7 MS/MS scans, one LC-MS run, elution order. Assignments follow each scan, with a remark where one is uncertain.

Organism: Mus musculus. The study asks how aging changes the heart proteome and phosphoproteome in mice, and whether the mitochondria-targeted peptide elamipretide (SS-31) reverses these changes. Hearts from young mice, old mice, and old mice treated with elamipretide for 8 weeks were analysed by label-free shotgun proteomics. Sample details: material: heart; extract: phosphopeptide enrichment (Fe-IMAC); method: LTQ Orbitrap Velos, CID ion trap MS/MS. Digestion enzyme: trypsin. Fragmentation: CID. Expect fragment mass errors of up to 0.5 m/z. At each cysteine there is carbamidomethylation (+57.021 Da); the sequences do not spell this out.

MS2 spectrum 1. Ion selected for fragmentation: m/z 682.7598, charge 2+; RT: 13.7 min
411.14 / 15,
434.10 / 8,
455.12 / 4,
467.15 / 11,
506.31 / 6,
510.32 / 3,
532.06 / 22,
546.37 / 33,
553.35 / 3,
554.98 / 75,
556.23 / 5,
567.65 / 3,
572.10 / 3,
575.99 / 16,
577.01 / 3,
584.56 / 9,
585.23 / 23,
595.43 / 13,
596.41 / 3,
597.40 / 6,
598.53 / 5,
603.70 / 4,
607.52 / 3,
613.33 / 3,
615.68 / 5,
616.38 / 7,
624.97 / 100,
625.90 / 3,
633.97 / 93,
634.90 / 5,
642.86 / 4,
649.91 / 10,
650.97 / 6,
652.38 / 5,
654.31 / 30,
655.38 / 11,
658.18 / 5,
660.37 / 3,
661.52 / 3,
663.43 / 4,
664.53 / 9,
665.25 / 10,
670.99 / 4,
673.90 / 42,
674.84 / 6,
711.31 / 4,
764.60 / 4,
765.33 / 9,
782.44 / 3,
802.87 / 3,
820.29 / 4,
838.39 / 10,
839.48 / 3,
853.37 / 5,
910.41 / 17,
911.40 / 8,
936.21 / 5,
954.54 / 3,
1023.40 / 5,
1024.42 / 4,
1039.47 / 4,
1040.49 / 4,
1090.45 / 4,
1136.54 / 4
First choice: ASS(+79.97)EGAQGSVS(+79.97)PK [85%]; alternatively AS(+79.97)SEGAQGSVS(+79.97)PK [15%]
The doubt is over which residue is modified.
Mods: phosphorylation on S3 and phosphorylation on S11
Calculated mass: 1363.5058 Da
Precursor mass error: -0.6 ppm
Intensity explained: 48%
From protein: LIM domain-binding protein 3 (Ldb3, Q9JKS4)
Labelled peaks under the best match:
411.14 / 15 [y3],
434.10 / 8 [?],
455.12 / 4 [b4],
467.15 / 11 [?],
506.31 / 6 [?],
510.32 / 3 [y4],
532.06 / 22 [?],
546.37 / 33 [?],
553.35 / 3 [?],
554.98 / 75 [y11-H3PO4++],
556.23 / 5 [?],
567.65 / 3 [?],
572.10 / 3 [?],
575.99 / 16 [?],
577.01 / 3 [?],
584.56 / 9 [?],
585.23 / 23 [?],
595.43 / 13 [?],
596.41 / 3 [?],
597.40 / 6 [y5],
598.53 / 5 [?],
603.70 / 4 [?],
607.52 / 3 [?],
613.33 / 3 [b7-H3PO4],
615.68 / 5 [?],
616.38 / 7 [?],
624.97 / 100 [?],
625.90 / 3 [?],
633.97 / 93 [precursor-H3PO4++],
634.90 / 5 [?],
642.86 / 4 [?],
649.91 / 10 [?],
650.97 / 6 [?],
652.38 / 5 [?],
654.31 / 30 [y6],
655.38 / 11 [y6 13C],
658.18 / 5 [?],
660.37 / 3 [?],
661.52 / 3 [?],
663.43 / 4 [?],
664.53 / 9 [?],
665.25 / 10 [?],
670.99 / 4 [?],
673.90 / 42 [precursor-H2O++],
674.84 / 6 [?],
711.31 / 4 [b7],
764.60 / 4 [?],
765.33 / 9 [y7-NH3],
782.44 / 3 [y7],
802.87 / 3 [?],
820.29 / 4 [?],
838.39 / 10 [b9-NH3],
839.48 / 3 [b9-NH3 13C],
853.37 / 5 [y8],
910.41 / 17 [y9],
911.40 / 8 [y9 13C],
936.21 / 5 [?],
954.54 / 3 [b10],
1023.40 / 5 [b11-H3PO4],
1024.42 / 4 [b11-H3PO4 13C],
1039.47 / 4 [y10],
1040.49 / 4 [?],
1090.45 / 4 [?],
1136.54 / 4 [?]

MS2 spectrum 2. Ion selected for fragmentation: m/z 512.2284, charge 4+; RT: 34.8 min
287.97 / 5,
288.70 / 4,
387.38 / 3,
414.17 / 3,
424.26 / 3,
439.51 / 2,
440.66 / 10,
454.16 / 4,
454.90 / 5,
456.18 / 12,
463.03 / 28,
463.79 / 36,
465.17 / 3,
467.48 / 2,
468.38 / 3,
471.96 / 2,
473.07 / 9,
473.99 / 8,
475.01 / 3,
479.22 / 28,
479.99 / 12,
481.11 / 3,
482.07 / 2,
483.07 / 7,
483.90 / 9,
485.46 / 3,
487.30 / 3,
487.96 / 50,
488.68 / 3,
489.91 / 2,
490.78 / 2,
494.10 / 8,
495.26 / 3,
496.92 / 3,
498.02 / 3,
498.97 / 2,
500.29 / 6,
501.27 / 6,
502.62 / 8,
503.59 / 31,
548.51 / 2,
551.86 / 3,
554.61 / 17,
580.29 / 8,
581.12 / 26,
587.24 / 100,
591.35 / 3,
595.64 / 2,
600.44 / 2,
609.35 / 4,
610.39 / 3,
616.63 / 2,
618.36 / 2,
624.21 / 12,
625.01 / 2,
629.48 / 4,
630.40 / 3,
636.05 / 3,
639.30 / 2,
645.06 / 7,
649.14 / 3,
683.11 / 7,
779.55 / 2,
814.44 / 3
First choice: TGEPDEEEGTFRSS(+79.97)IRR [40%]; alternatively TGEPDEEEGTFRS(+79.97)SIRR [40%]; alternatively TGEPDEEEGT(+79.97)FRSSIRR [20%]
The doubt is over which residue is modified.
From protein: Phospholemman (Fxyd1, Q9Z239)
Labelled peaks under the best match:
287.97 / 5 [?],
288.70 / 4 [?],
387.38 / 3 [?],
414.17 / 3 [?],
424.26 / 3 [?],
439.51 / 2 [?],
440.66 / 10 [?],
454.16 / 4 [?],
454.90 / 5 [?],
456.18 / 12 [?],
463.03 / 28 [?],
463.79 / 36 [b9-H2O++],
465.17 / 3 [?],
467.48 / 2 [?],
468.38 / 3 [?],
471.96 / 2 [?],
473.07 / 9 [b9++],
473.99 / 8 [?],
475.01 / 3 [?],
479.22 / 28 [?],
479.99 / 12 [?],
481.11 / 3 [?],
482.07 / 2 [?],
483.07 / 7 [?],
483.90 / 9 [?],
485.46 / 3 [?],
487.30 / 3 [?],
487.96 / 50 [precursor-H3PO4++++],
488.68 / 3 [?],
489.91 / 2 [?],
490.78 / 2 [?],
494.10 / 8 [?],
495.26 / 3 [?],
496.92 / 3 [?],
498.02 / 3 [?],
498.97 / 2 [?],
500.29 / 6 [b5],
501.27 / 6 [?],
502.62 / 8 [?],
503.59 / 31 [?],
548.51 / 2 [?],
551.86 / 3 [?],
554.61 / 17 [y13+++ or y14-H3PO4+++],
580.29 / 8 [y9++],
581.12 / 26 [?],
587.24 / 100 [y14+++],
591.35 / 3 [?],
595.64 / 2 [?],
600.44 / 2 [y5-H3PO4],
609.35 / 4 [?],
610.39 / 3 [?],
616.63 / 2 [?],
618.36 / 2 [?],
624.21 / 12 [?],
625.01 / 2 [?],
629.48 / 4 [?],
630.40 / 3 [?],
636.05 / 3 [?],
639.30 / 2 [?],
645.06 / 7 [?],
649.14 / 3 [?],
683.11 / 7 [?],
779.55 / 2 [?],
814.44 / 3 [?]

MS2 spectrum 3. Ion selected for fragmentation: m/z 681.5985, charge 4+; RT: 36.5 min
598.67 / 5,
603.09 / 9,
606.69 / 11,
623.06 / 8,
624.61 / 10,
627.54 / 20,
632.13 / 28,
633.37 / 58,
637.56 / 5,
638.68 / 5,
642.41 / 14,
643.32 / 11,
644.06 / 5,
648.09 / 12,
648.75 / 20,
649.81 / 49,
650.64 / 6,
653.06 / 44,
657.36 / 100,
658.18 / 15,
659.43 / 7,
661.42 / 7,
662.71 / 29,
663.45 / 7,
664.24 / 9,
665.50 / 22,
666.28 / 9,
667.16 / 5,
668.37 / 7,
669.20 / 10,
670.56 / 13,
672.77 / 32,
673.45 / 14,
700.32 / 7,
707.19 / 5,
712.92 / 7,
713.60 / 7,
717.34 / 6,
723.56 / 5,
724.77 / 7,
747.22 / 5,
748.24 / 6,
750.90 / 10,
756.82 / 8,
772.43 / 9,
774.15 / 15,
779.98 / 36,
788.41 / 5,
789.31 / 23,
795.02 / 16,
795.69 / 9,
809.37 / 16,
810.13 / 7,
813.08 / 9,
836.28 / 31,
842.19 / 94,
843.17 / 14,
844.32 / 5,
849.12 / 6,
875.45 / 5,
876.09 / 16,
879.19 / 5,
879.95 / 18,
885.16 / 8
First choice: VTSVS(+79.97)NPTIKPHSVPSHTDLSKSPK [30%]; alternatively VTS(+79.97)VSNPTIKPHSVPSHTDLSKSPK [30%]; alternatively VT(+79.97)SVSNPTIKPHSVPSHTDLSKSPK [15%]; alternatively VTSVSNPTIKPHS(+79.97)VPSHTDLSKSPK [10%]
The doubt is over which residue is modified.
Labelled peaks under the best match:
598.67 / 5 [?],
603.09 / 9 [?],
606.69 / 11 [?],
623.06 / 8 [?],
624.61 / 10 [?],
627.54 / 20 [?],
632.13 / 28 [?],
633.37 / 58 [?],
637.56 / 5 [?],
638.68 / 5 [?],
642.41 / 14 [?],
643.32 / 11 [?],
644.06 / 5 [?],
648.09 / 12 [?],
648.75 / 20 [?],
649.81 / 49 [?],
650.64 / 6 [?],
653.06 / 44 [?],
657.36 / 100 [precursor-H3PO4++++],
658.18 / 15 [?],
659.43 / 7 [?],
661.42 / 7 [?],
662.71 / 29 [?],
663.45 / 7 [?],
664.24 / 9 [?],
665.50 / 22 [?],
666.28 / 9 [?],
667.16 / 5 [?],
668.37 / 7 [b6],
669.20 / 10 [?],
670.56 / 13 [?],
672.77 / 32 [?],
673.45 / 14 [?],
700.32 / 7 [?],
707.19 / 5 [?],
712.92 / 7 [?],
713.60 / 7 [?],
717.34 / 6 [?],
723.56 / 5 [?],
724.77 / 7 [?],
747.22 / 5 [?],
748.24 / 6 [?],
750.90 / 10 [?],
756.82 / 8 [?],
772.43 / 9 [?],
774.15 / 15 [?],
779.98 / 36 [y21+++],
788.41 / 5 [?],
789.31 / 23 [?],
795.02 / 16 [?],
795.69 / 9 [?],
809.37 / 16 [?],
810.13 / 7 [?],
813.08 / 9 [b15++ or y22+++],
836.28 / 31 [?],
842.19 / 94 [?],
843.17 / 14 [?],
844.32 / 5 [?],
849.12 / 6 [?],
875.45 / 5 [y8],
876.09 / 16 [?],
879.19 / 5 [?],
879.95 / 18 [?],
885.16 / 8 [?]

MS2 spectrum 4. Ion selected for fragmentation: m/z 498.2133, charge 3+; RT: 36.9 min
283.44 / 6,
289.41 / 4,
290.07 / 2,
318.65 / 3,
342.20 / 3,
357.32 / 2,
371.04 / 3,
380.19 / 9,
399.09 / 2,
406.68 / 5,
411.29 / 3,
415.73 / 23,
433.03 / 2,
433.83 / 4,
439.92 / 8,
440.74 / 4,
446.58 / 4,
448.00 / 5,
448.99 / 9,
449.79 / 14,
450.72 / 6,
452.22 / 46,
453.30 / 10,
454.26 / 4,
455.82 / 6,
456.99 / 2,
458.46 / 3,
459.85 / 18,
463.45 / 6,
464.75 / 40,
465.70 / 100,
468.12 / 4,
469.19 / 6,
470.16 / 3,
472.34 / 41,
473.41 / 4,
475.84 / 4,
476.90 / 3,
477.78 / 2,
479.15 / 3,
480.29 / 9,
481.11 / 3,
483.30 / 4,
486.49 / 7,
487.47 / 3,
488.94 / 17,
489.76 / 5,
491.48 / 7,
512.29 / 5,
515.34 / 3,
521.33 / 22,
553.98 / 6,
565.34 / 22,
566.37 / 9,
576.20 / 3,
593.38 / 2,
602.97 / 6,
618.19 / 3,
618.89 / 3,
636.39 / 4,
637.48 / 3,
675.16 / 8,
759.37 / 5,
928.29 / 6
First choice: TREGDS(+79.97)MALYNR [85%]; alternatively T(+79.97)REGDSMALYNR [10%]
The doubt is over which residue is modified.
Mods: phosphorylation on S6
Calculated mass: 1491.6177 Da
Precursor mass error: +0.2 ppm
Intensity explained: 57%
From protein: Ryanodine receptor 2 (Ryr2, E9Q401)
Labelled peaks under the best match:
283.44 / 6 [?],
289.41 / 4 [?],
290.07 / 2 [?],
318.65 / 3 [?],
342.20 / 3 [?],
357.32 / 2 [?],
371.04 / 3 [?],
380.19 / 9 [b7-H3PO4++],
399.09 / 2 [?],
406.68 / 5 [?],
411.29 / 3 [?],
415.73 / 23 [b8-H3PO4++],
433.03 / 2 [?],
433.83 / 4 [?],
439.92 / 8 [?],
440.74 / 4 [?],
446.58 / 4 [?],
448.00 / 5 [?],
448.99 / 9 [?],
449.79 / 14 [?],
450.72 / 6 [?],
452.22 / 46 [y3],
453.30 / 10 [y3 13C],
454.26 / 4 [?],
455.82 / 6 [?],
456.99 / 2 [?],
458.46 / 3 [?],
459.85 / 18 [?],
463.45 / 6 [?],
464.75 / 40 [b8++ or y11+++],
465.70 / 100 [precursor-H3PO4+++],
468.12 / 4 [?],
469.19 / 6 [?],
470.16 / 3 [?],
472.34 / 41 [b9-H3PO4++],
473.41 / 4 [?],
475.84 / 4 [?],
476.90 / 3 [?],
477.78 / 2 [?],
479.15 / 3 [?],
480.29 / 9 [?],
481.11 / 3 [?],
483.30 / 4 [?],
486.49 / 7 [?],
487.47 / 3 [?],
488.94 / 17 [?],
489.76 / 5 [?],
491.48 / 7 [?],
512.29 / 5 [?],
515.34 / 3 [?],
521.33 / 22 [b9++],
553.98 / 6 [?],
565.34 / 22 [y4],
566.37 / 9 [y4 13C],
576.20 / 3 [?],
593.38 / 2 [?],
602.97 / 6 [?],
618.19 / 3 [?],
618.89 / 3 [?],
636.39 / 4 [y5],
637.48 / 3 [?],
675.16 / 8 [?],
759.37 / 5 [b7-H3PO4],
928.29 / 6 [b8]

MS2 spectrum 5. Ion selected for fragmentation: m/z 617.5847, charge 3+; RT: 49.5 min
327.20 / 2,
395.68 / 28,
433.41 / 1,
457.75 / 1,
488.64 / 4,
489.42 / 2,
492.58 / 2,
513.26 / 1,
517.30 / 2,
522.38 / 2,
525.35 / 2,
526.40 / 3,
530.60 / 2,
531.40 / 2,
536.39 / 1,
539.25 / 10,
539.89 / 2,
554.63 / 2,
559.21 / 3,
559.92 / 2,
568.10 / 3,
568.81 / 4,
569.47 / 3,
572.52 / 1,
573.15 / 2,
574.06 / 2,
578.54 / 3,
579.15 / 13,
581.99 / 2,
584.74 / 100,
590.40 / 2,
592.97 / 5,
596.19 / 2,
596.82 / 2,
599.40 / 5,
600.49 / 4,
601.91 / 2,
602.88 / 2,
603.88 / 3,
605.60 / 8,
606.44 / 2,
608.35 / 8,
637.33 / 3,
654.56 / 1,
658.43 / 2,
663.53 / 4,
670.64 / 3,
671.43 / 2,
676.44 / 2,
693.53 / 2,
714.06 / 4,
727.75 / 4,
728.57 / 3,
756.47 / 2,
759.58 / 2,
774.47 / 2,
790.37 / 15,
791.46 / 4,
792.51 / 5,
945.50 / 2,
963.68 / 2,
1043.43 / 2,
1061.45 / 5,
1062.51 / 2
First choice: AS(+79.97)SVTTFTGEPNM(+15.99)CPR [45%]; alternatively ASS(+79.97)VTTFTGEPNM(+15.99)CPR [40%]; alternatively ASSVT(+79.97)TFTGEPNM(+15.99)CPR [5%]
The doubt is over which residue is modified.
From protein: Cysteine-rich protein 2 (Crip2, Q9DCT8)
Labelled peaks under the best match:
327.20 / 2 [b4-H3PO4],
395.68 / 28 [y6++],
433.41 / 1 [?],
457.75 / 1 [?],
488.64 / 4 [y8++],
489.42 / 2 [?],
492.58 / 2 [?],
513.26 / 1 [?],
517.30 / 2 [?],
522.38 / 2 [?],
525.35 / 2 [?],
526.40 / 3 [b5],
530.60 / 2 [?],
531.40 / 2 [?],
536.39 / 1 [?],
539.25 / 10 [y9++],
539.89 / 2 [?],
554.63 / 2 [?],
559.21 / 3 [?],
559.92 / 2 [?],
568.10 / 3 [?],
568.81 / 4 [?],
569.47 / 3 [?],
572.52 / 1 [?],
573.15 / 2 [?],
574.06 / 2 [?],
578.54 / 3 [?],
579.15 / 13 [y4],
581.99 / 2 [?],
584.74 / 100 [precursor-H3PO4+++],
590.40 / 2 [?],
592.97 / 5 [?],
596.19 / 2 [?],
596.82 / 2 [?],
599.40 / 5 [?],
600.49 / 4 [?],
601.91 / 2 [?],
602.88 / 2 [?],
603.88 / 3 [?],
605.60 / 8 [?],
606.44 / 2 [?],
608.35 / 8 [?],
637.33 / 3 [?],
654.56 / 1 [?],
658.43 / 2 [?],
663.53 / 4 [y11++],
670.64 / 3 [?],
671.43 / 2 [?],
676.44 / 2 [b7-H3PO4],
693.53 / 2 [?],
714.06 / 4 [y12++],
727.75 / 4 [?],
728.57 / 3 [?],
756.47 / 2 [?],
759.58 / 2 [?],
774.47 / 2 [b7],
790.37 / 15 [y6 or b14++],
791.46 / 4 [?],
792.51 / 5 [?],
945.50 / 2 [?],
963.68 / 2 [?],
1043.43 / 2 [?],
1061.45 / 5 [b10],
1062.51 / 2 [b10 13C]

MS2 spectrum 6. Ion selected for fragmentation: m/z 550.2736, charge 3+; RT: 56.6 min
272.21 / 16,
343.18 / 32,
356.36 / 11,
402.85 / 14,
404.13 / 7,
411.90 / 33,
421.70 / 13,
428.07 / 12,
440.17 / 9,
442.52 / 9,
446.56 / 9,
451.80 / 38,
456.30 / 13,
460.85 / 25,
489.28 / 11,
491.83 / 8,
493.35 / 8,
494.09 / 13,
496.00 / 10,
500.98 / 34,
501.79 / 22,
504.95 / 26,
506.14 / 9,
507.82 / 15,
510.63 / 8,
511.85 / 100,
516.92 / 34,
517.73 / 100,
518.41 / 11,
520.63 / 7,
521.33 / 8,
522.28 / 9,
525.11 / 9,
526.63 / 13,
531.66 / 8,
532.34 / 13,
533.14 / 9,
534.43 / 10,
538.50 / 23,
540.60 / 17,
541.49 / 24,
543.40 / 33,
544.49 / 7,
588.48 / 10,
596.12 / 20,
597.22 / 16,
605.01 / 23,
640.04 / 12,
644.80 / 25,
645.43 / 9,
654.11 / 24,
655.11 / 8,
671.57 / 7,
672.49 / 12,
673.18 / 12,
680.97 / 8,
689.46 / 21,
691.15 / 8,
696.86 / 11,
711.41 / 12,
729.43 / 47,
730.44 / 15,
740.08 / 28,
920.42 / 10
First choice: TRSPS(+79.97)PTLGESLAPR [55%]; alternatively TRS(+79.97)PSPTLGESLAPR [40%]; alternatively T(+79.97)RSPSPTLGESLAPR [5%]
The doubt is over which residue is modified.
From protein: Pleckstrin homology-like domain family B member 1 (Phldb1, Q6PDH0)
Labelled peaks under the best match:
272.21 / 16 [y2],
343.18 / 32 [y3],
356.36 / 11 [?],
402.85 / 14 [?],
404.13 / 7 [b7++],
411.90 / 33 [b8-H3PO4++],
421.70 / 13 [y8++],
428.07 / 12 [?],
440.17 / 9 [?],
442.52 / 9 [?],
446.56 / 9 [?],
451.80 / 38 [b8-H2O++],
456.30 / 13 [y4],
460.85 / 25 [b8++],
489.28 / 11 [b9++],
491.83 / 8 [?],
493.35 / 8 [?],
494.09 / 13 [?],
496.00 / 10 [?],
500.98 / 34 [?],
501.79 / 22 [?],
504.95 / 26 [b10-H3PO4++],
506.14 / 9 [?],
507.82 / 15 [?],
510.63 / 8 [?],
511.85 / 100 [?],
516.92 / 34 [y14+++],
517.73 / 100 [precursor-H3PO4+++],
518.41 / 11 [?],
520.63 / 7 [y10++],
521.33 / 8 [?],
522.28 / 9 [?],
525.11 / 9 [?],
526.63 / 13 [?],
531.66 / 8 [?],
532.34 / 13 [?],
533.14 / 9 [?],
534.43 / 10 [?],
538.50 / 23 [?],
540.60 / 17 [?],
541.49 / 24 [?],
543.40 / 33 [y5],
544.49 / 7 [?],
588.48 / 10 [?],
596.12 / 20 [?],
597.22 / 16 [?],
605.01 / 23 [?],
640.04 / 12 [?],
644.80 / 25 [?],
645.43 / 9 [?],
654.11 / 24 [b12++],
655.11 / 8 [?],
671.57 / 7 [?],
672.49 / 12 [y6],
673.18 / 12 [?],
680.97 / 8 [?],
689.46 / 21 [?],
691.15 / 8 [?],
696.86 / 11 [?],
711.41 / 12 [?],
729.43 / 47 [y7],
730.44 / 15 [y7 13C],
740.08 / 28 [?],
920.42 / 10 [b8]

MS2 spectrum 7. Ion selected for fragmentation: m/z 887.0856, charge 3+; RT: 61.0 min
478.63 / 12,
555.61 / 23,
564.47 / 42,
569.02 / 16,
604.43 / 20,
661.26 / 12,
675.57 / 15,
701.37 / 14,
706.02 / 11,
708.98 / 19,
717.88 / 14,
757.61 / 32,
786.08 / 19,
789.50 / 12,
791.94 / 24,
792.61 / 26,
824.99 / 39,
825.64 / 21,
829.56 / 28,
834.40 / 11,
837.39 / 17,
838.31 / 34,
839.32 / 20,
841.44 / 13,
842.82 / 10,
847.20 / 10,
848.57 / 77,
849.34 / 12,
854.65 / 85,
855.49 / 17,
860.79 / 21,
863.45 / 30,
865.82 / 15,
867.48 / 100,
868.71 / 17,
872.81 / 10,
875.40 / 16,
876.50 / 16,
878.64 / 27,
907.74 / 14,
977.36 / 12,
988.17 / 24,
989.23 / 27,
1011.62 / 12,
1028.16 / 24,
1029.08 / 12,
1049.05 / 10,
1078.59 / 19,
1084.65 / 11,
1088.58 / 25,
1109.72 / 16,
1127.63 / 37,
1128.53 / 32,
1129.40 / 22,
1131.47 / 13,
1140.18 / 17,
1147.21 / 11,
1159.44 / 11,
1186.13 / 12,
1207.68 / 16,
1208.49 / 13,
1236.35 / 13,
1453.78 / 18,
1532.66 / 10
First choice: TSSESIYSRPGS(+79.97)SIPGSPGHTIYAK [60%]; alternatively TSSESIYSRPGSS(+79.97)IPGSPGHTIYAK [20%]; alternatively TSSESIYS(+79.97)RPGSSIPGSPGHTIYAK [5%]
The doubt is over which residue is modified.
From protein: Actin-binding LIM protein 1 (Ablim1, Q8K4G5)
Labelled peaks under the best match:
478.63 / 12 [?],
555.61 / 23 [?],
564.47 / 42 [y11++],
569.02 / 16 [?],
604.43 / 20 [?],
661.26 / 12 [b13-H3PO4++],
675.57 / 15 [?],
701.37 / 14 [b13-H2O++],
706.02 / 11 [?],
708.98 / 19 [?],
717.88 / 14 [?],
757.61 / 32 [?],
786.08 / 19 [?],
789.50 / 12 [y7],
791.94 / 24 [?],
792.61 / 26 [?],
824.99 / 39 [y16++],
825.64 / 21 [?],
829.56 / 28 [?],
834.40 / 11 [?],
837.39 / 17 [b8-H2O],
838.31 / 34 [b17-H3PO4++ or b24+++],
839.32 / 20 [?],
841.44 / 13 [?],
842.82 / 10 [?],
847.20 / 10 [?],
848.57 / 77 [?],
849.34 / 12 [?],
854.65 / 85 [precursor-H3PO4+++],
855.49 / 17 [?],
860.79 / 21 [?],
863.45 / 30 [?],
865.82 / 15 [?],
867.48 / 100 [?],
868.71 / 17 [?],
872.81 / 10 [?],
875.40 / 16 [?],
876.50 / 16 [?],
878.64 / 27 [?],
907.74 / 14 [?],
977.36 / 12 [?],
988.17 / 24 [?],
989.23 / 27 [?],
1011.62 / 12 [b9],
1028.16 / 24 [y19++],
1029.08 / 12 [?],
1049.05 / 10 [?],
1078.59 / 19 [?],
1084.65 / 11 [y20++],
1088.58 / 25 [?],
1109.72 / 16 [?],
1127.63 / 37 [y11],
1128.53 / 32 [y11 13C],
1129.40 / 22 [?],
1131.47 / 13 [?],
1140.18 / 17 [b22++],
1147.21 / 11 [?],
1159.44 / 11 [?],
1186.13 / 12 [?],
1207.68 / 16 [?],
1208.49 / 13 [?],
1236.35 / 13 [y23++],
1453.78 / 18 [y15-H3PO4],
1532.66 / 10 [b14]